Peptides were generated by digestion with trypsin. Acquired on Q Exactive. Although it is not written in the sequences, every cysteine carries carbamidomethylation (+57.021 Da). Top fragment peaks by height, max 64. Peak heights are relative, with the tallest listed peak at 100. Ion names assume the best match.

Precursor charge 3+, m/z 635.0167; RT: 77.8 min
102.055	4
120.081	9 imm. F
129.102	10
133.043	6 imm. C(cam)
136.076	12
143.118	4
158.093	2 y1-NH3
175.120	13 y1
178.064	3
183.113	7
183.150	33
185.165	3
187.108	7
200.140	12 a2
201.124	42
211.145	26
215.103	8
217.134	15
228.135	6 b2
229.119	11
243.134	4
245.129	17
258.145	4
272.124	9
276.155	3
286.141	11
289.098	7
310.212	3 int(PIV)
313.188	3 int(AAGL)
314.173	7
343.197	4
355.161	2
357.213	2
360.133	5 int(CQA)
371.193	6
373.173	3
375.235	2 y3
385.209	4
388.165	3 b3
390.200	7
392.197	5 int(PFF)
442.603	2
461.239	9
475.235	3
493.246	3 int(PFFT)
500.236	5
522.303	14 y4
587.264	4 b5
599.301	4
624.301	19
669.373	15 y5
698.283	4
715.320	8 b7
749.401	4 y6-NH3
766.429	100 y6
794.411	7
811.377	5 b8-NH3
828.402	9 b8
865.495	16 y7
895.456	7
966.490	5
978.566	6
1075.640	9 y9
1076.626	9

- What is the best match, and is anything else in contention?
  NLCQAAGLPIVPFFTVR [near certain]
Likely also present: DLGVDVVIEATGIYANEK (3+), giving b2 229.119, y2 276.155, b3 286.141, b4 385.209, y3 390.200, y4 461.239, b5 500.236, b6 599.301, y5 624.301, y7 794.411, y8 895.456, y9 966.490